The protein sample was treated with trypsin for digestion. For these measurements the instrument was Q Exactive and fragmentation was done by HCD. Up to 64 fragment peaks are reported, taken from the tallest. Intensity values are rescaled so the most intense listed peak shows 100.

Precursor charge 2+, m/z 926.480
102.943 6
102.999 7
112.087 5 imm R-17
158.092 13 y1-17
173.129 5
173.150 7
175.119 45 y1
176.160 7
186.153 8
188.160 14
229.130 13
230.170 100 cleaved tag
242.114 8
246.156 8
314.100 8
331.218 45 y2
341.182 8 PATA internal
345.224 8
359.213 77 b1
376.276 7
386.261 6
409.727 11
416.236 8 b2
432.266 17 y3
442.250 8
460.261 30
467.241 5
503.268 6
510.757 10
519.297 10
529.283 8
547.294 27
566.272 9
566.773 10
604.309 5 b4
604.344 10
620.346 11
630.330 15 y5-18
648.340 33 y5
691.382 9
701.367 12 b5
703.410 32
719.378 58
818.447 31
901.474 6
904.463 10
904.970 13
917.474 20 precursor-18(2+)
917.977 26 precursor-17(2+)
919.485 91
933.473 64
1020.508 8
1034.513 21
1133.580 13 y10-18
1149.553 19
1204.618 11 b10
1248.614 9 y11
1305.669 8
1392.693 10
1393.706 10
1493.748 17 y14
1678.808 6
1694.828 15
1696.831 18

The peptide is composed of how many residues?
It contains 15 residues.

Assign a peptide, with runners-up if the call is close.
(tmt)-EGTSPPATAYDTTRR
Posterior probability: 0.95
Lower-ranked matches: none in contention

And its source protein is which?
Collagen alpha-1(XII) chain (Col12a1, Q60847), residues 1640 to 1654.

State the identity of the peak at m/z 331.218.
The identity of the m/z 331.218 peak is y2: the last 2 residues (RR), charge 1+.

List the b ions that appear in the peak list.
b1, b2, b4, b5 and b10.